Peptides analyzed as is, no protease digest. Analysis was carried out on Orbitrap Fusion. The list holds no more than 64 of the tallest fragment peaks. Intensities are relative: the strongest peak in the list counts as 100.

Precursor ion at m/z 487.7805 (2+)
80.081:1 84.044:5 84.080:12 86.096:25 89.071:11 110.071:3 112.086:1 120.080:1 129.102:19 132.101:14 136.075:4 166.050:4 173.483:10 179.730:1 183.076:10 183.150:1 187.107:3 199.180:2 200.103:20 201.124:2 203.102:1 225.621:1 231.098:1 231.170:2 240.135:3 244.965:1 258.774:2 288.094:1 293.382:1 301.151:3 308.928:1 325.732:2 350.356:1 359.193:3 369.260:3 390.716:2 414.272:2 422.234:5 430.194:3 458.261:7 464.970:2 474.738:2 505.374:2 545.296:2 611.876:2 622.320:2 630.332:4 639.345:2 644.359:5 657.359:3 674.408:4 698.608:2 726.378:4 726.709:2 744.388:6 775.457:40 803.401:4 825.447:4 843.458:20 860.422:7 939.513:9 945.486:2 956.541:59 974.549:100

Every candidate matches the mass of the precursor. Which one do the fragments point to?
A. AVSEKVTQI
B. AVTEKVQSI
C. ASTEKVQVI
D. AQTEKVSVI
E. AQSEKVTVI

D fits best.

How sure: 0.99
Annotation:
precursor 974.549
y7 775.457
Imm-L/I 86.096
b8 843.458
b2 200.103
y1 132.101
Imm-K-17 84.080
b2-17 183.076
internal-TEKV 458.261
b7 744.388
b8^2 422.234
Imm-E-18 84.044
y6 674.408
b8-18 825.447
b7-18 726.378
internal-TEK 359.193
b3 301.151
b6 657.359
b4 430.194
internal-KVSV 414.272
y2 231.170
b6-18 639.345